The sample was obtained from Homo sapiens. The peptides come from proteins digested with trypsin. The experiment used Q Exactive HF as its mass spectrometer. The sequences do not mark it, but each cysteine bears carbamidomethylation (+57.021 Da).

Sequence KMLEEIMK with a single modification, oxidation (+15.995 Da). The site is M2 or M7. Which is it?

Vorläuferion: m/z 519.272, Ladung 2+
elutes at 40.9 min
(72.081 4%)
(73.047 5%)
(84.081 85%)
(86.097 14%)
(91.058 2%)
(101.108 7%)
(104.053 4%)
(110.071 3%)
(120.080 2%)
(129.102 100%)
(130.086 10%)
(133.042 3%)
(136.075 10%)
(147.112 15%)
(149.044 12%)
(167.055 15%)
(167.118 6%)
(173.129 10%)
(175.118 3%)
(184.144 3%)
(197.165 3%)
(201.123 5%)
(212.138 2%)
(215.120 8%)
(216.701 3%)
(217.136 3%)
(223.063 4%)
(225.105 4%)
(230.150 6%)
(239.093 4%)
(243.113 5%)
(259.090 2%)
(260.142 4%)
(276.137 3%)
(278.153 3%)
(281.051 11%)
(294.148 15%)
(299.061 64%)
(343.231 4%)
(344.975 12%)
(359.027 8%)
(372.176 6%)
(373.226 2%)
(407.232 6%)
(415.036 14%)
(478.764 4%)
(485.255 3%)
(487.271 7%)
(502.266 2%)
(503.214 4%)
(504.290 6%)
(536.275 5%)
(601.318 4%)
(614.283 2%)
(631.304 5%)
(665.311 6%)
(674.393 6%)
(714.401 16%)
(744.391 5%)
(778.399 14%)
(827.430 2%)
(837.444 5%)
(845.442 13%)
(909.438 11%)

Localized to M7: KMLEEIM(+15.99)K. Evidence: y2 at 294.148, y3 at 407.232 and y6 at 778.399. Fits M7. Does not fit M2.

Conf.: 0.99
Annotation: {"imm. K-17": 84.081, "imm. L/I": 86.097, "a1": 101.108, "imm. M": 104.053, "y1-18": 129.102, "y1-17": 130.086, "y1": 147.112, "y2-64": 230.150, "b2-17": 243.113, "b2": 260.142, "y2-18": 276.137, "y2": 294.148, "y3-64": 343.231, "internal LEE": 372.176, "b3": 373.226, "y3": 407.232, "prec-64^2+": 487.271, "b4": 502.266, "internal MLEE": 503.214, "y4": 536.275, "y5-64": 601.318, "b5-17": 614.283, "b5": 631.304, "y5": 665.311, "y6-64": 714.401, "b6": 744.391, "y6": 778.399, "b7-64": 827.430, "y7-64": 845.442, "y7": 909.438}